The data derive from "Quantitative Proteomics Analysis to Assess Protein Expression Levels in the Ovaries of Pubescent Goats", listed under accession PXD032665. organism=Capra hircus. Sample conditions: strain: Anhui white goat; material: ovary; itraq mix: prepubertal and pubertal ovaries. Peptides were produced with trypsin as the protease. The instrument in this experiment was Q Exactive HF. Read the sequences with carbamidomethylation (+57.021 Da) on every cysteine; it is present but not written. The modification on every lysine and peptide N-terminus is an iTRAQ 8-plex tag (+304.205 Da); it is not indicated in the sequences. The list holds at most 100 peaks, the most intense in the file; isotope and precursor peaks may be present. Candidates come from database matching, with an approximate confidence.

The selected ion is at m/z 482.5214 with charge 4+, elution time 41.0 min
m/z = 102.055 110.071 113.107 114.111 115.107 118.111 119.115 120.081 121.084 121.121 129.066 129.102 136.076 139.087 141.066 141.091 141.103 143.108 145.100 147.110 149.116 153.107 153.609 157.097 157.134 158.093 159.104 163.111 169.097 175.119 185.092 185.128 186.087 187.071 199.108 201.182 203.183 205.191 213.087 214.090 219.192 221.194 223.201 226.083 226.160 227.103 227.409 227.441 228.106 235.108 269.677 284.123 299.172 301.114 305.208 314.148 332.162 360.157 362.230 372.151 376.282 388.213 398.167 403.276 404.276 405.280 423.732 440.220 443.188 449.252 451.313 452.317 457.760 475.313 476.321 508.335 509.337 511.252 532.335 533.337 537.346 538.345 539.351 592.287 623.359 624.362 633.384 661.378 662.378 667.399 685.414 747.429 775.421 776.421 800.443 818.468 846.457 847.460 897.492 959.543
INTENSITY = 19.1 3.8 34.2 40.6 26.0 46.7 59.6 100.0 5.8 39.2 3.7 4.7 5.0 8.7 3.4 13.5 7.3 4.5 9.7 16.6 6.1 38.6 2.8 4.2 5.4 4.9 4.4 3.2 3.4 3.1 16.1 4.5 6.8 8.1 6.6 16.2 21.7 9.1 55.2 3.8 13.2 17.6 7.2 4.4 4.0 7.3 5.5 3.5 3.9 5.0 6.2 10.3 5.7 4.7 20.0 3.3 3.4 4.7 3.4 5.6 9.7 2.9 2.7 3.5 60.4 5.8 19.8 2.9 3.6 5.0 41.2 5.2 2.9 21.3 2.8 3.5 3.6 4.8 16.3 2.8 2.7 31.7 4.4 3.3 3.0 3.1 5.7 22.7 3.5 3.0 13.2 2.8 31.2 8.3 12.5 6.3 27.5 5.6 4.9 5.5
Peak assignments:
m/z 451.31: y1
m/z 226.16: y1++
m/z 538.35: y2
m/z 269.68: y2++
m/z 685.41: y3
m/z 800.44: y4
m/z 897.49: y5
m/z 449.25: y5++
m/z 404.28: b1
m/z 475.31: b2
m/z 532.34: b3
m/z 661.38: b4
m/z 775.42: b5
m/z 846.46: b6
m/z 959.54: b7
m/z 667.40: y3-H2O
m/z 376.28: a1
m/z 633.38: a4
m/z 747.43: a5
m/z 284.12: int. APD
m/z 299.17: int. NAL
m/z 301.11: int. GEN
m/z 372.15: int. AGEN
m/z 102.06: immonium E
m/z 305.21: intact tag
m/z 113.11: tag reporter
m/z 114.11: tag reporter
m/z 115.11: tag reporter
m/z 118.11: tag reporter
m/z 119.12: tag reporter
m/z 121.12: tag reporter
m/z 405.28: b1 iso1
m/z 452.32: y1 iso1
m/z 476.32: b2 iso1
m/z 533.34: b3 iso1
m/z 539.35: y2 iso1
m/z 662.38: b4 iso1
m/z 776.42: b5 iso1
m/z 847.46: b6 iso1
First choice: VAGENALAPDFSK - 99%
Elemental formula: C72[13C]14H139N21[15N]2O26 | Error: -5.5 ppm | Intensity explained: 55% | Bonds covered: 12 of 12 | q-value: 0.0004 | Source protein: Multimerin-1 (MMRN1, A0A452FPQ0) | Residues: 1069-1081 | Taxon: Capra hircus | Observed mass: 1926.056 Da